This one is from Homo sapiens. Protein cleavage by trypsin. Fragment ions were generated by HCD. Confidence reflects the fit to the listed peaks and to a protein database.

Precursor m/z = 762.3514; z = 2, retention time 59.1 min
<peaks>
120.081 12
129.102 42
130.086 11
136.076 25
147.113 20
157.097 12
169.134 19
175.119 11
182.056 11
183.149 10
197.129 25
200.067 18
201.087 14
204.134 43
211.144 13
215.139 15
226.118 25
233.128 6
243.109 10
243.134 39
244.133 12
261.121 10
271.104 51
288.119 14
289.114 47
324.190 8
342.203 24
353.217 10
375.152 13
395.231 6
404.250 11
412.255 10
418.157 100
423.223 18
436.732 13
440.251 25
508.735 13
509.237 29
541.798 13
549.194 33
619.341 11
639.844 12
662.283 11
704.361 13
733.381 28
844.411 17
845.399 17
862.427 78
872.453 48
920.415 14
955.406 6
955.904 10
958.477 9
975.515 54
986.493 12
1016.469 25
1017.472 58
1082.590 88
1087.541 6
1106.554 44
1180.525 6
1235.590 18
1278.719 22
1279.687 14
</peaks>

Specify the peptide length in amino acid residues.
A total of 14 residues.

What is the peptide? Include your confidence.
(+43.01)-SSAEMIENTNSLGK
Estimated probability: 99%
Alternative assignments: none

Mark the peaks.
129.102 = y1-H2O, 130.086 = y1-NH3, 147.113 = y1, 200.067 = b2-H2O, 201.087 = internal AE, 204.134 = y2, 215.139 = internal IE-CO, 243.134 = internal IE, 261.121 = a3, 271.104 = b3-H2O, 288.119 = internal SAE, 289.114 = b3, 404.250 = y4, 418.157 = b4, 549.194 = b5, 619.341 = y6, 662.283 = b6, 733.381 = y7, 844.411 = y8-H2O, 845.399 = y8-NH3, 862.427 = y8, 958.477 = y9-NH3, 975.515 = y9, 1106.554 = y10, 1235.590 = y11

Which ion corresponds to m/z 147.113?
You are looking at y1 at m/z 147.113, which corresponds to the last residue (K), charge 1+.

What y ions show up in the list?
y1, y2, y4, y6, y7, y8, y9, y10 and y11.

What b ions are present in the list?
b3, b4, b5 and b6.